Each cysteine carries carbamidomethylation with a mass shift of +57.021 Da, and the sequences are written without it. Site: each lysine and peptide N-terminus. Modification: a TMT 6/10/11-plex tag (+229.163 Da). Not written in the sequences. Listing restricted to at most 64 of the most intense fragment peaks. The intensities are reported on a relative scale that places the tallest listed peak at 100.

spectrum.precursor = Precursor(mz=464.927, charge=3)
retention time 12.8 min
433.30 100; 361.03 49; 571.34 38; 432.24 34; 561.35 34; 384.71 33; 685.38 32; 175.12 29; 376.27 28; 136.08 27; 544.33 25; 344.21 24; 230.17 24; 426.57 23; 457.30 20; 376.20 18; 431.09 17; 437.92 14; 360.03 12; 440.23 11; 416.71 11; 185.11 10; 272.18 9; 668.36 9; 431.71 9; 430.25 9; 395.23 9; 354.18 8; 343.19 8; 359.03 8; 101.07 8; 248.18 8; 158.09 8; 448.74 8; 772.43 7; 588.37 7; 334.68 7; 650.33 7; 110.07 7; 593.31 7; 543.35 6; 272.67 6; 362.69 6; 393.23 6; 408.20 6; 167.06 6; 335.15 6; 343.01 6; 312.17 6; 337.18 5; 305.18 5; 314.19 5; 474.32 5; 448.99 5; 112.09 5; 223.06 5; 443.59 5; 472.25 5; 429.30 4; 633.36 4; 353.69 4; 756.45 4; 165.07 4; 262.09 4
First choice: NLNNM[+15.9949]QGK
Confidence: 99%
PTMs: oxidation on M5
Calculated monoisotopic mass: 1391.7597 Da
Share of listed intensity explained: 41%
Taxon: Oceanidesulfovibrio marinus
Order taken from the database: none
Labelled peaks: 376.27 -> y1, 433.30 -> y2, 561.35 -> y3, 344.21 -> b1, 457.30 -> b2, 571.34 -> b3, 685.38 -> b4, 544.33 -> y3-NH3, 272.67 -> y3-NH3²⁺, 668.36 -> b4-NH3, 429.30 -> a2, 543.35 -> a3, 443.59 -> precursor-CH4SO³⁺, 101.07 -> Imm-Q, 230.17 -> tag ion

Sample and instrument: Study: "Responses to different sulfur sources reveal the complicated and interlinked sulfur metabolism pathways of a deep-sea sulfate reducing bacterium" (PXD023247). The sample material stems from Oceanidesulfovibrio marinus. Proteolytic enzyme: trypsin. Precursors were fragmented using HCD; instrument: Q Exactive Plus.